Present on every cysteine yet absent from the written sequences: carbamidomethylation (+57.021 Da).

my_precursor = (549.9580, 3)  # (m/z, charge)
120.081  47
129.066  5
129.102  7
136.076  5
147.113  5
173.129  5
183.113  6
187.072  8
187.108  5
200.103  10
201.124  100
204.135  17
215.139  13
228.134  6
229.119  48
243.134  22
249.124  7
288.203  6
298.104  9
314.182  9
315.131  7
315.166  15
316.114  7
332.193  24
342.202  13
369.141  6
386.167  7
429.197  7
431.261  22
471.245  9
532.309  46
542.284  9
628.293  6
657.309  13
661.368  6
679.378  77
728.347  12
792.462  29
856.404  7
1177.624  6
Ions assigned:
- a2, 201.124
- y6, 679.378
- b2, 229.119
- Imm-F, 120.081
- y5, 532.309
- y7, 792.462
- y3, 332.193
- internal LE, 243.134
- y4, 431.261
- y2, 204.135
- y3-NH3, 315.166
- b6, 657.309
- b3, 342.202
- internal LE-CO, 215.139
- b7, 728.347
- internal AQ, 200.103
- b4, 471.245
- b5, 542.284
- y3-H2O, 314.182
- internal EAN[Deamidated]-H2O, 298.104
- internal AN[Deamidated], 187.072
- internal LEAN[Deamidated], 429.197
- y1-H2O, 129.102
- internal EAN[Deamidated], 316.114
- internal FT, 249.124
- b8, 856.404
- internal N[Deamidated]AQ, 315.131
- internal AN[Deamidated]AQ, 386.167
- y6-H2O, 661.368
- y11, 1177.624
- internal VQ, 228.134
- y2-NH3, 187.108
- y1, 147.113
Peptide candidates: {"DLLEAN[Deamidated]AQIFTVQGK": 0.99}
PTMs: deamidation on N6
Molecular formula: C73H118N18O25
Calculated mass: 1646.8516 Da
Error: +0.4 ppm
Share of listed intensity explained: 94%
Bond coverage: 13 of 14
From protein: Malate dehydrogenase (mdh, Q0K8F5)
Organism: Cupriavidus necator

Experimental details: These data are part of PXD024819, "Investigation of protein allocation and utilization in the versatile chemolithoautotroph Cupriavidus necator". The biological source of the sample is Cupriavidus necator H16. Sample conditions: strain: H16 (DSM 428); genome: GCA_000009285.2; material: whole cells; setting: chemostat steady state; medium: minimal medium, ammonium limitation (fructose carbon source); dilution rate: 0.25 per hour. Digest: trypsin. Recorded with HCD fragmentation (instrument: Q Exactive HF).